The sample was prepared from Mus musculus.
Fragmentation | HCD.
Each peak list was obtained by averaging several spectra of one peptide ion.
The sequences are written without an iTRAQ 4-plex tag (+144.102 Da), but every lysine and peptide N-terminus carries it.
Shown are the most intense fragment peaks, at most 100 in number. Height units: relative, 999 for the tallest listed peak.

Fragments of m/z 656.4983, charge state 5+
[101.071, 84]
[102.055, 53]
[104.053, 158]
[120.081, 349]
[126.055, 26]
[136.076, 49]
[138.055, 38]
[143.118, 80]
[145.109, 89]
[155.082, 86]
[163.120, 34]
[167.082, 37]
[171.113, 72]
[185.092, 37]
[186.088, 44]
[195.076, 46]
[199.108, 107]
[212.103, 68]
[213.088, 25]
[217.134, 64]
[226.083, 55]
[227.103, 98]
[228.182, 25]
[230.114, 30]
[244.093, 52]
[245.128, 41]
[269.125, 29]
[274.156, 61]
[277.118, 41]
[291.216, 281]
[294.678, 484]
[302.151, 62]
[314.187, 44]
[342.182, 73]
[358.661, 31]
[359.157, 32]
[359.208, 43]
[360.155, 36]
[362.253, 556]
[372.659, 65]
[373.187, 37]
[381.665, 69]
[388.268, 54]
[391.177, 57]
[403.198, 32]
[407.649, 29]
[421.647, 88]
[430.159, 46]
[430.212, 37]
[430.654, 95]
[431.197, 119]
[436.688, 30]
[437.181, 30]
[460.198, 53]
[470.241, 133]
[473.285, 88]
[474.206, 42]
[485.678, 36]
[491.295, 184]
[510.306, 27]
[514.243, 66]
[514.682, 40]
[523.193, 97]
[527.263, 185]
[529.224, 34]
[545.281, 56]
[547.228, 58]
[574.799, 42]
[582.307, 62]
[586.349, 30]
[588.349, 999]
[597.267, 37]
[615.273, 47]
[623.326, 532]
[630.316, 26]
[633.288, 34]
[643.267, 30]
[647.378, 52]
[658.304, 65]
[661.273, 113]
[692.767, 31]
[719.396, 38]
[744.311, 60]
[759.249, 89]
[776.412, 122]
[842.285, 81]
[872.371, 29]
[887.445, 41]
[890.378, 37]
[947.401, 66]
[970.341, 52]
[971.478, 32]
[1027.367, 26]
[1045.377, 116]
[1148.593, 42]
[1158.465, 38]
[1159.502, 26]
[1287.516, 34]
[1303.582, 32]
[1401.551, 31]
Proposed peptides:
#1 MDS(+79.97)SNTQGIENPGFETTPPFQGMPEAK [75%]
#2 MDSS(+79.97)NTQGIENPGFETTPPFQGMPEAK [25%]
Ions assigned, assuming the first: 588.35 (y4+), 362.25 (y2+), 623.33 (y10++), 294.68 (y4++), 120.08 (immonium F), 291.22 (y1+), 527.26 (internal PPFQG), 491.30 (y3+), 104.05 (immonium M), 470.24 (internal PPFQ), 776.41 (y6+), 431.20 (internal PGFE), 1045.38 (b8+), 661.27 (b5-H3PO4+), 199.11 (internal TP), 227.10 (internal PE), 145.11 (intact tag), 759.25 (b5+), 473.29 (y3-H2O+), 155.08 (internal PG), 101.07 (immonium Q), 842.29 (b6-H2O+), 143.12 (internal GI-CO), 342.18 (internal PPF), 171.11 (internal GI), 212.10 (internal NP), 947.40 (b8-H3PO4+), 658.30 (internal PPFQGM), 217.13 (internal PF-CO), 302.15 (internal PGF), 547.23 (b4-H3PO4+), 391.18 (b2+), 226.08 (internal EN-H2O), 102.06 (immonium E), 460.20 (b3-H3PO4+), 970.34 (b7-H2O+), 244.09 (internal EN), 186.09 (internal QG), 1148.59 (y9+), 574.80 (y9++), 887.45 (y7-NH3+), 277.12 (internal FE), 245.13 (internal PF), 719.40 (y5+), 1158.47 (b9+), 373.19 (internal PFQ), 890.38 (b7-H3PO4+), 430.21 (internal PFQG), 633.29 (internal PGFETT), 1287.52 (b10+), 1303.58 (b11-H3PO4+), 1401.55 (b11+), 230.11 (internal TQ), 269.13 (internal NPG), 1027.37 (b8-H2O+)